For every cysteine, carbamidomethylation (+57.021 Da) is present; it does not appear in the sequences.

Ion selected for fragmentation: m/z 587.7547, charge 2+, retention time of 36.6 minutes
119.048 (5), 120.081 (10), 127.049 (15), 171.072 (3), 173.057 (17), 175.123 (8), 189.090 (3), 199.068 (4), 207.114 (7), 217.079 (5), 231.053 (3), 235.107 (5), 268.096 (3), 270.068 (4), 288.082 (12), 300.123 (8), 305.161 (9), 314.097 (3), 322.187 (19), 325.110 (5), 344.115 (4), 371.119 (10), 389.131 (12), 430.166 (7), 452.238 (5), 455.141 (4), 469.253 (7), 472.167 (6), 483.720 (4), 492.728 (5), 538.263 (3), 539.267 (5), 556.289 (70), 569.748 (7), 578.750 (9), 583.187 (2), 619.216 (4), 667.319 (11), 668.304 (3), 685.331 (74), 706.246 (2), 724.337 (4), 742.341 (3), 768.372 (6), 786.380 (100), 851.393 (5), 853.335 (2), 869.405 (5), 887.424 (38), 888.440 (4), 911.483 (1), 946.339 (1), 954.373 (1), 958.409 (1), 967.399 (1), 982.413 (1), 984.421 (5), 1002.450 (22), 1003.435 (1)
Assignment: GDDTTESFFR - 0.99
PTMs: none | Formula: C50H71N13O20 | Theoretical neutral mass: 1173.4938 Da | Precursor mass error: +0.9 ppm | Intensity explained: 78% | Bond coverage: 7 of 9 | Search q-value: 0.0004 | Neutral mass: 1173.495 Da
Ions assigned:
119.048 5 unknown
120.081 10 F immonium
127.049 15 unknown
171.072 3 unknown
173.057 17 b2
175.123 8 unknown
189.090 3 unknown
199.068 4 unknown
207.114 7 internal-SF-CO
217.079 5 unknown
231.053 3 unknown
235.107 5 internal-SF
268.096 3 unknown
270.068 4 b3-H2O
288.082 12 b3
300.123 8 unknown
305.161 9 y2-NH3
314.097 3 unknown
322.187 19 y2
325.110 5 unknown
344.115 4 unknown
371.119 10 b4-H2O
389.131 12 b4
430.166 7 unknown
452.238 5 unknown
455.141 4 unknown
469.253 7 y3
472.167 6 b5-H2O
483.720 4 unknown
492.728 5 y8-H2O++
538.263 3 unknown
539.267 5 y4-NH3
556.289 70 y4
569.748 7 unknown
578.750 9 precursor-H2O++
583.187 2 unknown
619.216 4 b6
667.319 11 y5-H2O
668.304 3 y5-NH3
685.331 74 y5
706.246 2 b7
724.337 4 unknown
742.341 3 unknown
768.372 6 y6-H2O
786.380 100 y6
851.393 5 unknown
853.335 2 b8
869.405 5 y7-H2O
887.424 38 y7
888.440 4 unknown
911.483 1 unknown
946.339 1 unknown
954.373 1 unknown
958.409 1 unknown
967.399 1 unknown
982.413 1 unknown
984.421 5 unknown
1002.450 22 y8
1003.435 1 unknown

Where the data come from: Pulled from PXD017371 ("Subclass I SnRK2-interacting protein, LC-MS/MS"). The sample originates from Arabidopsis thaliana. Sample conditions: material: seedlings, GFP immunoprecipitate; extract: anti-GFP co-immunoprecipitation. The protease used was trypsin. The experiment used TripleTOF 5600 as its mass spectrometer.